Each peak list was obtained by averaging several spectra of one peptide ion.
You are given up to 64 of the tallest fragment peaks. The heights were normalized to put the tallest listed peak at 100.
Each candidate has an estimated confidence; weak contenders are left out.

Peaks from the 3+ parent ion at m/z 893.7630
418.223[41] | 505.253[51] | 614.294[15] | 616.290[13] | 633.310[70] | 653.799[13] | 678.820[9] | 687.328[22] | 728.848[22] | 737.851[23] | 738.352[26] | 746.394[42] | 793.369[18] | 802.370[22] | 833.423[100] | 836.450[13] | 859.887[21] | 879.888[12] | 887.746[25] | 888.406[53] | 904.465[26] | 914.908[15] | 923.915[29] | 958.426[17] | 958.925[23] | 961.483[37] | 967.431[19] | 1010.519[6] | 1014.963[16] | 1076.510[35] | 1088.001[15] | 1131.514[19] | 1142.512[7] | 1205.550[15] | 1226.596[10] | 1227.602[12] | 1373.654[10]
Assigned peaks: 833.423 y8; 633.310 y6; 888.406 b17(2+); 505.253 y5; 746.394 y7; 418.223 y4; 961.483 y10; 1076.510 y11; 923.915 b18(2+); 738.352 b14(2+) iso1; 904.465 y9; 887.746 parent-H2O(3+); 958.925 b19-NH3(2+); 737.851 b14(2+); 687.328 b13(2+); 802.370 b15(2+); 728.848 b14-H2O(2+); 859.887 b16(2+); 967.431 b19(2+); 1131.514 b22(2+); 793.369 b15-H2O(2+); 958.426 b19-H2O(2+); 1014.963 b20-H2O(2+); 1205.550 y12; 914.908 b18-H2O(2+); 1088.001 b21(2+); 653.799 y13(2+); 836.450 b8; 616.290 y6-NH3; 879.888 b17-NH3(2+); 1227.602 b12 iso1; 1373.654 b13; 1226.596 b12; 678.820 b13-NH3(2+); 1010.519 b10
Putative peptide: GNLLTSHISSTDFTEDGASIQSPSSK
Est. probability: 99%
Modified residues: none; Cleavages seen: 13 of 25

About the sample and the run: This sample is of Zea mays origin. Fragment ions were generated by CID.